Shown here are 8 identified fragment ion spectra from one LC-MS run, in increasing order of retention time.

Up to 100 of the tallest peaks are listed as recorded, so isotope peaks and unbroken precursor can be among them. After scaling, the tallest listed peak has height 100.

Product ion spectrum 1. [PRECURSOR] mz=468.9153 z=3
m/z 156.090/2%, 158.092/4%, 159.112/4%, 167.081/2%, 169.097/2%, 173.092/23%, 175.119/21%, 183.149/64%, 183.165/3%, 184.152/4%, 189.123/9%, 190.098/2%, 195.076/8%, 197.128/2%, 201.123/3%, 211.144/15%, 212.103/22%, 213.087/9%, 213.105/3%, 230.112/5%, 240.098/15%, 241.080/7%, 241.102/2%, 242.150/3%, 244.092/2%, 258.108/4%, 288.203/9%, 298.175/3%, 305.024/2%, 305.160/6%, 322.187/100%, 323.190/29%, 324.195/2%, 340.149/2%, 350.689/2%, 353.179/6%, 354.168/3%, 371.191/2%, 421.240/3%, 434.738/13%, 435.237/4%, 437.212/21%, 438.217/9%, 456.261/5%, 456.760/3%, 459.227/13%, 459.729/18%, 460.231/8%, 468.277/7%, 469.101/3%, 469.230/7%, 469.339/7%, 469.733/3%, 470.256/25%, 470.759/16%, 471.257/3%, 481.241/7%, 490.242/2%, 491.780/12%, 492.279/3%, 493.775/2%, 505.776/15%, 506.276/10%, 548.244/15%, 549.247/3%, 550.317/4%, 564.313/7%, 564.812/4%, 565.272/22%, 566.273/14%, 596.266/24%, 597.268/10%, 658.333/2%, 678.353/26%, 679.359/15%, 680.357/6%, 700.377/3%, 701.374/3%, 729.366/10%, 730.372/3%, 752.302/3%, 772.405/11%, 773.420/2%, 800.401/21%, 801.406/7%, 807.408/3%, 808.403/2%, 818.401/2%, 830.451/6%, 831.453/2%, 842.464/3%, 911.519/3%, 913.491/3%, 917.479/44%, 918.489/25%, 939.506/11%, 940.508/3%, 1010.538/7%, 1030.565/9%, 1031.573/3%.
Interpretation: TATTLEQTAAELR (fairly confident, 90%)
Chemical formula: C58H101N17O23; Bonds covered: 4 of 12; Neutral mass: 1403.724 Da; Order taken from the database: T1-A2, T3-L5, E6-E11
Fragment annotation: y1 at 175.119, y2 at 288.203, y8 at 917.479, b2 at 173.092, y1-NH3 at 158.092, y8+i at 918.489

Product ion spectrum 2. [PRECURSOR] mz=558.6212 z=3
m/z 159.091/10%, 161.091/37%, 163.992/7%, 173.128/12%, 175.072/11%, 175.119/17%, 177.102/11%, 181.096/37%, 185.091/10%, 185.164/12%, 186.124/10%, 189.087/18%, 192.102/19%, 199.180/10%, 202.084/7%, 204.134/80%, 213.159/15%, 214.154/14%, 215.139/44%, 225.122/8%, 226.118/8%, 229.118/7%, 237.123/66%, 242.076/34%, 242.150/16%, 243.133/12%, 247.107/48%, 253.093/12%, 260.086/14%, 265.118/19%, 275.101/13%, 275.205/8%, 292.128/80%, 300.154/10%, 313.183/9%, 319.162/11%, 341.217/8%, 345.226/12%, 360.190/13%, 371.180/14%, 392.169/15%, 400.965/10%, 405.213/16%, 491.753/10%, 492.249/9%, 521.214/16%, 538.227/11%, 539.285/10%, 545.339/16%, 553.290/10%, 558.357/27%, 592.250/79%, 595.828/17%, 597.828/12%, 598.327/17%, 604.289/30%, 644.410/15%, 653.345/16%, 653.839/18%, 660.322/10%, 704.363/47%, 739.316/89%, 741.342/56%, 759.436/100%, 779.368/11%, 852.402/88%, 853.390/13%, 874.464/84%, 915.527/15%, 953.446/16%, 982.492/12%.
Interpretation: STYQLVLQHDVADGK (confident, 99%)
Chemical formula: C73H116N20O25; Bonds covered: 7 of 14; Neutral mass: 1672.842 Da; Order taken from the database: S1-T2, Y3-Q4, L5-V6, L7-Q8, D10-A12, G14-K15
Fragment annotation: y2 at 204.134, y3 at 319.162, y6 at 604.289, y7 at 741.342, y7^2 at 371.180, y9 at 982.492, y9^2 at 491.753, y11^2 at 597.828, b2 at 189.087, y2-H2O at 186.124, y12-NH3^2 at 653.345, a2 at 161.091, y11^2+i at 598.327
Likely also present: YTLFAEGC[Carbamidomethyl]R [z=2] - y1 at 175.119, b2 at 265.118, y3 at 392.169, y4 at 521.214, y5 at 592.250, y6 at 739.316, y7 at 852.402, y8 at 953.446

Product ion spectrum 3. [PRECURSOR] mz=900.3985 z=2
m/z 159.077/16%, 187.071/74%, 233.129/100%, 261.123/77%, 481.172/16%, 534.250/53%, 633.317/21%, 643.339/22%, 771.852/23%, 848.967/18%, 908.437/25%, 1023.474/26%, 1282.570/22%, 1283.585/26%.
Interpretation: DAAPYMQDFQVDTNGK (fairly confident, 90%)
Chemical formula: C77H114N20O28S; Bonds covered: 7 of 15; Neutral mass: 1798.782 Da; Order taken from the database: D1-A2, P4-Y5, M6-Q7, F9-Q10, D12-K16
Fragment annotation: y5 at 534.250, y6 at 633.317, y8 at 908.437, y9 at 1023.474, y11 at 1282.570, y13^2 at 771.852, b2 at 187.071, a2 at 159.077, internal PY-CO at 233.129, internal PY at 261.123

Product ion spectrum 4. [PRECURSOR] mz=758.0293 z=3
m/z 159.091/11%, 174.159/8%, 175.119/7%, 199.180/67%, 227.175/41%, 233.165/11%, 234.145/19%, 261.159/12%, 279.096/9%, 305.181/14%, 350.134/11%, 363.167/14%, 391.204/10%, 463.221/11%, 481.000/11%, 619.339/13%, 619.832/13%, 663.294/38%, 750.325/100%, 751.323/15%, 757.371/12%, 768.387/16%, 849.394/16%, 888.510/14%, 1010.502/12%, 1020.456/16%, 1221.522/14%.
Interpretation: LLLDYAQAYNSGNVSDDQASK (fairly confident, 90%)
Chemical formula: C97H150N26O37; Bonds covered: 8 of 20; Neutral mass: 2271.066 Da; Order taken from the database: L3-Y9, N10-S11, G12-N13, D16-Q18, S20-K21
Fragment annotation: y2 at 234.145, y3 at 305.181, y6 at 663.294, y7 at 750.325, y8 at 849.394, y10 at 1020.456, y12 at 1221.522, b2 at 227.175, a2 at 199.180, internal DY at 279.096, internal DYA at 350.134, internal YAQ at 363.167, internal LDYA at 463.221, y7+i at 751.323

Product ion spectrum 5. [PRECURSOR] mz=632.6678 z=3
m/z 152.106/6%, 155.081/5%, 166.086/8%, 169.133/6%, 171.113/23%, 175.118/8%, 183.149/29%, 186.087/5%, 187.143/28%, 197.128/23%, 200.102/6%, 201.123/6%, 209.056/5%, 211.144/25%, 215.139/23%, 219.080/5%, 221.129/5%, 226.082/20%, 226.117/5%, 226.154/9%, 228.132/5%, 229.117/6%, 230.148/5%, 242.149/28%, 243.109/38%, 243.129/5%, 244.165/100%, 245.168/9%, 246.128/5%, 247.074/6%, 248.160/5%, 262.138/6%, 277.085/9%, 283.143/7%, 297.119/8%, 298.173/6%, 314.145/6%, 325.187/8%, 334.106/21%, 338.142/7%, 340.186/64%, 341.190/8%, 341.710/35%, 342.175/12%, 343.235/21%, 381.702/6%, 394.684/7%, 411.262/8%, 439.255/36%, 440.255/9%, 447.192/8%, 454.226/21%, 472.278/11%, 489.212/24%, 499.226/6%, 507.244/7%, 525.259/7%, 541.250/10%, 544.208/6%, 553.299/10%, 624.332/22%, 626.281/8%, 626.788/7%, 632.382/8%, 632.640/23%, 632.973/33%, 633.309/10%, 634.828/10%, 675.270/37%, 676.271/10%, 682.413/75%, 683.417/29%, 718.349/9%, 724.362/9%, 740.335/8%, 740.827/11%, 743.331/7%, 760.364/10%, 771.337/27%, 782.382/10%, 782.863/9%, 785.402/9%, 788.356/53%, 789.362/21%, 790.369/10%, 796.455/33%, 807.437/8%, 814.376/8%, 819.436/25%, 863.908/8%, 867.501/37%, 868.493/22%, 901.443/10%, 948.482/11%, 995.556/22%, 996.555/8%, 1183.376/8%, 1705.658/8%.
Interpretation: NQVM[Oxidation]EGLLQANPIEVPK (confident, 99%)
Chemical formula: C82H138N22O27S; Bonds covered: 12 of 16; Neutral mass: 1894.982 Da; Order taken from the database: N1-Q2, E5-G6, P12-I13, P16-K17
Fragment annotation: y2 at 244.165, y3 at 343.235, y4 at 472.278, y6 at 682.413, y6^2 at 341.710, y7 at 796.455, y8 at 867.501, y9 at 995.556, b2 at 243.109, b3 at 342.175, b4 at 489.212, b6 at 675.270, b7 at 788.356, b8 at 901.443, y2-H2O at 226.154, y4-NH3^2 at 228.132, b2-NH3 at 226.082, b7-CH4SO at 724.362, b7-NH3 at 771.337, a7 at 760.364, internal VP-CO at 169.133, internal GL at 171.113, internal PI-CO at 183.149, internal AN at 186.087, internal VP at 197.128, internal QA at 200.102, internal EV-CO at 201.123, internal PI at 211.144, internal EV at 229.117, internal LQ at 242.149, internal M[Oxidation]E at 277.085, internal QAN at 314.145, internal NPI at 325.187, internal M[Oxidation]EG at 334.106, internal PIE at 340.186, internal PIEV at 439.255, internal M[Oxidation]EGL at 447.192, internal NPIE at 454.226, y2+i at 245.168, internal PIE+i at 341.190, internal PIEV+i at 440.255, b6+i at 676.271, y6+i at 683.417, b7+i at 789.362, b7+2i at 790.369, y9+i at 996.555

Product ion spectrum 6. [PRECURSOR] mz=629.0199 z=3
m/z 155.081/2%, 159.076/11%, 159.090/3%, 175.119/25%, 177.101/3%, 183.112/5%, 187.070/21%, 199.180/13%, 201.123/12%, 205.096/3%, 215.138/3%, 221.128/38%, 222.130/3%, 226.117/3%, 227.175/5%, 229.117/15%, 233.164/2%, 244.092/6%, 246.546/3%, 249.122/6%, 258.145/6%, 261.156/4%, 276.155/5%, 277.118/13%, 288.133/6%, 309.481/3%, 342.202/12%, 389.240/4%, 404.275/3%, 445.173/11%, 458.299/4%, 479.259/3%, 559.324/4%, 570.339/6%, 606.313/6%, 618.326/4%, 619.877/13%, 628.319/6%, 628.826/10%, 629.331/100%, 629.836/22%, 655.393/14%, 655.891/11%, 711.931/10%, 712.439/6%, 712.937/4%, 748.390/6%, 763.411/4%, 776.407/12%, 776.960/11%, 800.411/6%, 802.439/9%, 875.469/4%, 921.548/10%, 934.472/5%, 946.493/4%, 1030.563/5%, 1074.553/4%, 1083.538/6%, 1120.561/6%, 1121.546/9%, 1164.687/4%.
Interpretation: EGFELAVGRPEVVIIEK (fairly confident, 90%)
Chemical formula: C86H141N21O26; Bonds covered: 7 of 16; Neutral mass: 1884.038 Da; Order taken from the database: E1-G2, F3-E4, G8-I14, E16-K17
Fragment annotation: y2 at 276.155, y3 at 389.240, y10^2 at 570.339, y11^2 at 619.877, y12^2 at 655.393, y13^2 at 711.931, b2 at 187.070, y2-H2O at 258.145, b4-H2O at 445.173, a2 at 159.076, y12^2+i at 655.891, y13^2+i at 712.439, y13^2+2i at 712.937

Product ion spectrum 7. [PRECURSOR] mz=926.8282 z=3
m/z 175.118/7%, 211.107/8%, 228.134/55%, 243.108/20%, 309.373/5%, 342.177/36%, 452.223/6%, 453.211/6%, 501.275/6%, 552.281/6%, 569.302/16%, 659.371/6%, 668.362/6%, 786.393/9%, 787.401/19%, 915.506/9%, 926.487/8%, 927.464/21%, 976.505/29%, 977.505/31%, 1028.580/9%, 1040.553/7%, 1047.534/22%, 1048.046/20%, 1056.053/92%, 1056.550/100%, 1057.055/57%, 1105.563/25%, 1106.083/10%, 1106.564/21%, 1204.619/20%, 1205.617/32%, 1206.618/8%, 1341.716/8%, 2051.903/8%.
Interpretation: VQVNQVPGGMISNLANQLKEQGALNR (fairly confident, 90%)
Chemical formula: C117H200N38O38S; Bonds covered: 8 of 25; Neutral mass: 2777.463 Da; Order taken from the database: V1-Q2, V3-Q5, P7-L14, A15-Q17, E20-N25
Fragment annotation: y1 at 175.118, y7 at 787.401, y8 at 915.506, y9 at 1028.580, y12 at 1341.716, y20^2 at 1056.053, b2 at 228.134, b5 at 569.302, y20-NH3^2 at 1047.534, b2-NH3 at 211.107, b5-NH3 at 552.281, internal NQ at 243.108, internal QVN at 342.177, y20^2+i at 1056.550, y20^2+2i at 1057.055

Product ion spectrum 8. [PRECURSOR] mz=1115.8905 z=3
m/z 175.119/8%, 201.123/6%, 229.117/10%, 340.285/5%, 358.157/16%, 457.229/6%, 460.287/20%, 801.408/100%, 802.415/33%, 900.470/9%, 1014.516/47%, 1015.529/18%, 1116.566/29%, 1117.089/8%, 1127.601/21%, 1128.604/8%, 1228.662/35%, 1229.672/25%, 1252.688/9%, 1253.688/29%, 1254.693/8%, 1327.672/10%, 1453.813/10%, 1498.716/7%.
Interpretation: VEEVGDKPLSSDELYLDEVTLNVPEDTALR (fairly confident, 90%)
Chemical formula: C145H233N35O55; Bonds covered: 11 of 29; Neutral mass: 3344.650 Da; Order taken from the database: V1-E2, G5-L14, Y15-V19, P24-D26, T27-L29
Fragment annotation: y1 at 175.119, y4 at 460.287, y7 at 801.408, y8 at 900.470, y9 at 1014.516, y10 at 1127.601, y11 at 1228.662, b2 at 229.117, b3 at 358.157, b4 at 457.229, b14 at 1498.716, a2 at 201.123, y7+i at 802.415, y10+i at 1128.604, y11+i at 1229.672

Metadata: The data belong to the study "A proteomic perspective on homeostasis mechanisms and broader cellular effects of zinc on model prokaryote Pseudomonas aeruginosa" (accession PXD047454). The biological source of the sample is Pseudomonas aeruginosa PAO1. Experimental condition: material: cells; medium: M9 minimal medium; time: 16 h (mid-log phase). The protease used was trypsin. Analysis was carried out on Q Exactive.